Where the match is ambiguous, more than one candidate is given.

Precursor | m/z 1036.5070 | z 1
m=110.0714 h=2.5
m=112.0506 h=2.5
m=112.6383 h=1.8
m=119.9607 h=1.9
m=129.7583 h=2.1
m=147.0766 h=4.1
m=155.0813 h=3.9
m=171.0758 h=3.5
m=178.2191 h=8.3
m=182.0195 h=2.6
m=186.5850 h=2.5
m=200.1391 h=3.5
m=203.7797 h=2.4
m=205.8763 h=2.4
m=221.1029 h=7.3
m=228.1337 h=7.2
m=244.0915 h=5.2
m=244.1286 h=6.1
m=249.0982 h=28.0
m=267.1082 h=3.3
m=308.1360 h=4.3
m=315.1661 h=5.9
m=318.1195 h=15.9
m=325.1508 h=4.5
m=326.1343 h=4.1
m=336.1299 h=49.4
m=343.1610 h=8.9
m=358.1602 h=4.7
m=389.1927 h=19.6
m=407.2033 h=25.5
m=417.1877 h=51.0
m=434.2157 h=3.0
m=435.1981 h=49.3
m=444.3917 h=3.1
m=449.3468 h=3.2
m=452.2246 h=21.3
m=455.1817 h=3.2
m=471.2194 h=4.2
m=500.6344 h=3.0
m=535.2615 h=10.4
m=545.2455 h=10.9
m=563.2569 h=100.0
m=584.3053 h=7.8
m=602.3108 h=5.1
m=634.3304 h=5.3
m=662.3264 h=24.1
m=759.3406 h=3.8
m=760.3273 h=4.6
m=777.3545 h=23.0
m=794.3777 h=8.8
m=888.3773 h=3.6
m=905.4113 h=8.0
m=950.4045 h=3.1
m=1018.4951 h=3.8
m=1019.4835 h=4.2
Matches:
* [Gln->pyro-Glu]-QHSVQVDQL	firm, 99%
PTMs: cyclisation to pyroglutamate on the N-terminus
Formula: C44H69N13O16
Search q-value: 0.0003
Source protein: NF-kappa-B essential modulator (IKBKG, Q9Y6K9)
Residues: 194-202
Organism: Homo sapiens
Observed mass: 1035.500 Da
Explained peaks: immonium H at 110.0714, int VQ-CO at 200.1391, a2 at 221.1029, int VQ at 228.1337, int DQ at 244.0915, b2 at 249.0982, a3 at 308.1360, int SVQ at 315.1661, b3 at 336.1299, int QVD at 343.1610, a4 at 407.2033, b4-H2O at 417.1877, b4 at 435.1981, int HSVQ at 452.2246, int QVDQ at 471.2194, a5 at 535.2615, b5-H2O at 545.2455, b5 at 563.2569, y5-H2O at 584.3053, y5 at 602.3108, a6 at 634.3304, b6 at 662.3264, b7-H2O at 759.3406, b7-NH3 at 760.3273, b7 at 777.3545, b8-NH3 at 888.3773, b8 at 905.4113, prec-H2O at 1018.4951, prec-NH3 at 1019.4835

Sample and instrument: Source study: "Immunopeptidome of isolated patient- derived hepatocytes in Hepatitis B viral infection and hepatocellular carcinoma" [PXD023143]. Sample species: Homo sapiens. Experimental condition: extract: HLA-I bound peptides (immunoprecipitation). Protease: none. Setup: Orbitrap Fusion Lumos, HCD.